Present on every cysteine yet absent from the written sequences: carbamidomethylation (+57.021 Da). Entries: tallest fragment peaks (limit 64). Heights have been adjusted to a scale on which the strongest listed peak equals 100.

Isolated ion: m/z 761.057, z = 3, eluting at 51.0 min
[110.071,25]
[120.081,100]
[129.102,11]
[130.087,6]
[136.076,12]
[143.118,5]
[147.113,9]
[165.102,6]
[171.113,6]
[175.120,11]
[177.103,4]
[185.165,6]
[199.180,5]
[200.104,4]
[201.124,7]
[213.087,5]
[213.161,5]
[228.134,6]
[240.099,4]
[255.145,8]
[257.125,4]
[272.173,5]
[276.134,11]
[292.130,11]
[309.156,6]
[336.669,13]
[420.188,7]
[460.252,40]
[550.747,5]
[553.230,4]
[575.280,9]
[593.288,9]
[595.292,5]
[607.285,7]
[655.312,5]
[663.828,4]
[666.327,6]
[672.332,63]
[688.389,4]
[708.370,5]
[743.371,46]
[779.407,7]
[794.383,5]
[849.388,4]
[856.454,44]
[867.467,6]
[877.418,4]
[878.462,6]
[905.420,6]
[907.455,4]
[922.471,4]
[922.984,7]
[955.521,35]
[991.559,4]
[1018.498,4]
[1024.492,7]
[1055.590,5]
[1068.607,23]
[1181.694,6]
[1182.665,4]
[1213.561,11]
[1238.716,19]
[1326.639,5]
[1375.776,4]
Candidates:
#1 SGFQQAASEHGLIVIAPDTSPR (confidence 99%)
Modifications: none
Monoisotopic mass: 2280.1499 Da
Share of listed intensity explained: 77%
Measured neutral mass: 2280.149 Da
Residues the ladder does not order: S1-F3, A6-E9, T19-S20
What each peak is:
| m/z | ion |
|---|---|
| 110.071 | H immonium |
| 120.081 | F immonium |
| 143.118 | int. GL-28 |
| 171.113 | int. GL |
| 175.120 | y1 |
| 185.165 | int. IV-28 |
| 200.104 | int. QA |
| 213.087 | int. PD |
| 213.161 | int. IV |
| 255.145 | y2-17 |
| 257.125 | int. QQ |
| 272.173 | y2 |
| 276.134 | int. FQ |
| 292.130 | b3 |
| 336.669 | y6^2+ |
| 420.188 | b4 |
| 460.252 | y4 |
| 550.747 | b11^2+ |
| 575.280 | y5 |
| 607.285 | b12^2+ |
| 655.312 | y6-17 |
| 663.828 | b13^2+ |
| 672.332 | y6 |
| 688.389 | y13^2+ |
| 743.371 | y7 |
| 856.454 | y8 |
| 867.467 | y17^2+ |
| 922.984 | y18-17^2+ |
| 955.521 | y9 |
| 1068.607 | y10 |
| 1181.694 | y11 |
| 1213.561 | b12 |
| 1238.716 | y12 |
| 1326.639 | b13 |
| 1375.776 | y13 |

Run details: Sample from Oryctolagus cuniculus. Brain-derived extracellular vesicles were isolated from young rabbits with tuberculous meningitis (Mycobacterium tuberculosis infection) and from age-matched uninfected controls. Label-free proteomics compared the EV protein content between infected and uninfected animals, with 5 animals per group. The sample: material: brain-derived extracellular vesicles. The enzyme used for digestion was trypsin. The instrument in this experiment was Orbitrap Exploris 240.